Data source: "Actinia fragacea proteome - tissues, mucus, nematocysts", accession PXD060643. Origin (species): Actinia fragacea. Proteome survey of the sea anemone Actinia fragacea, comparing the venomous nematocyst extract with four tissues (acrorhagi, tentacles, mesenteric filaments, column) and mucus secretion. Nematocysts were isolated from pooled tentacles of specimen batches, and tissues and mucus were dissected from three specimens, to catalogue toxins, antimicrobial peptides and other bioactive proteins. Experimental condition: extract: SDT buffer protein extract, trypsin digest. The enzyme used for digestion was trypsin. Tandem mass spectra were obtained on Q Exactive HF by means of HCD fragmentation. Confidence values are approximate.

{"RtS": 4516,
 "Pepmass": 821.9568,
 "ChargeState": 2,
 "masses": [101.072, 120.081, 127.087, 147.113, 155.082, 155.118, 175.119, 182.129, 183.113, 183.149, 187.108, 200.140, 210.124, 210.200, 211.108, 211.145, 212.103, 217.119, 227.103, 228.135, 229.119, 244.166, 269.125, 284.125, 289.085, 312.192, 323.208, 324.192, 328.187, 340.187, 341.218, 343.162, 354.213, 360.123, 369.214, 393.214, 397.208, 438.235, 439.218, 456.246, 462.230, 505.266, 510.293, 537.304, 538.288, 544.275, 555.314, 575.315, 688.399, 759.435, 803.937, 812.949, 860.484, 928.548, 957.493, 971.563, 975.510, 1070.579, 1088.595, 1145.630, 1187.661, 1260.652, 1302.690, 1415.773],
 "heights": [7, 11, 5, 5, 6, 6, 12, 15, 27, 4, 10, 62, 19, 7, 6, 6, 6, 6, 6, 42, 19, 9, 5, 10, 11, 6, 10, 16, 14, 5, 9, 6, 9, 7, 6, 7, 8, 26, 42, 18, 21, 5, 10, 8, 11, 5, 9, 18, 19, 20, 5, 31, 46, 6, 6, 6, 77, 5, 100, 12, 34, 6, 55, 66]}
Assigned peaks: a1 101.072 | y1 175.119 | a2 200.140 | b2-H2O 210.124 | b2-NH3 211.108 | b2 228.135 | int(LD) 229.119 | b3-H2O 323.208 | b3-NH3 324.192 | int(VLD) 328.187 | b3 341.218 | b4-H2O 438.235 | b4-NH3 439.218 | b4 456.246 | y4 462.230 | b5-H2O 537.304 | b5-NH3 538.288 | b5 555.314 | y5 575.315 | y6 688.399 | y7 759.435 | precursor-H2O 2+ 812.949 | y8 860.484 | y9-H2O 957.493 | y9 975.510 | y10-H2O 1070.579 | y10 1088.595 | y11 1187.661 | y12 1302.690 | y13 1415.773
Interpretation: QVLDVLDTALLSAER (confident)
Chemical formula: C71H123N19O25 | Error: +3.2 ppm | Bonds covered: 11 of 14 | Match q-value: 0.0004 | Protein: Uncharacterized protein LOC116293369 (LOC116293369, A0A6P8HJT9) | Measured neutral mass: 1641.899 Da | Stretches of unproven order: Q1-V2, S12-E14